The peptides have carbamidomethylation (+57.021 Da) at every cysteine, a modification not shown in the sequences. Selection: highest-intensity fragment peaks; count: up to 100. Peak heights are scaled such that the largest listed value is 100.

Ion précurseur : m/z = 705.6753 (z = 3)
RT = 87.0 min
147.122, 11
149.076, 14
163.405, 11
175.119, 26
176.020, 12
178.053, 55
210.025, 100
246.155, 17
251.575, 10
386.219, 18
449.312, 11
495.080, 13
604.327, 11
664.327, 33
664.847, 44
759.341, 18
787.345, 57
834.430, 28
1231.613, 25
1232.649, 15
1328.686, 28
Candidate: KGMMAMHPPGKDGIFMPNR (fairly confident)
Modified residues: none | Calculated monoisotopic mass: 2114.0046 Da | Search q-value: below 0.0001 | Precursor neutral mass: 2114.004 Da
Identified fragments:
m/z 175.119: y1
m/z 386.219: y3
m/z 664.327: y5
m/z 664.847: y12(2+)
m/z 787.345: b7
m/z 834.430: y7
m/z 1231.613: y11
m/z 1328.686: y12

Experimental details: The study's record names Leishmania tarentolae and Trypanosoma cruzi cruzi. For digestion, trypsin was used. The experiment used Q Exactive as its mass spectrometer.